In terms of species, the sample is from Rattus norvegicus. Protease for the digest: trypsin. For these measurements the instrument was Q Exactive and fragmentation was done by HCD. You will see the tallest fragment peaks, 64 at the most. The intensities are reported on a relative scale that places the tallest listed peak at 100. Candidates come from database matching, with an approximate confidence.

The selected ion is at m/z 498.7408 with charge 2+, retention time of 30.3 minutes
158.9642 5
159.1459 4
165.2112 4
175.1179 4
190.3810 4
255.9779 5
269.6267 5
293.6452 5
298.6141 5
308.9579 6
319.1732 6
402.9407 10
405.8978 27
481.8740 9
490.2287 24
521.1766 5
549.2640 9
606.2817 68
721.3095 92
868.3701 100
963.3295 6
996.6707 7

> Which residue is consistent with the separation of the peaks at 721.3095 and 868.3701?
Spacing 147.0606 -> phenylalanine (F), residue mass 147.0684.

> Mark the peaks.
- y(8), 868.3701
- y(7), 721.3095
- y(6), 606.2817
- prec-17^2, 490.2287
- b(5), 549.2640
- y(3), 319.1732
- y(1), 175.1179

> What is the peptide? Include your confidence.
KFDGTEGSR
Est. probability: 99%

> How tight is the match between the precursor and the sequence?
Referenced to the computed m/z of 498.7409, the error is -0.2 ppm.

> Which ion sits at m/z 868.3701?
mz=868.3701; ion=y(8); description=the last 8 residues (FDGTEGSR), charge 1+

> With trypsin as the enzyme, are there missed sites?
missed=1; after K1.

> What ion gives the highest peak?
The ion at m/z 868.3701 is y(8), corresponding to the last 8 residues (FDGTEGSR), charge 1+.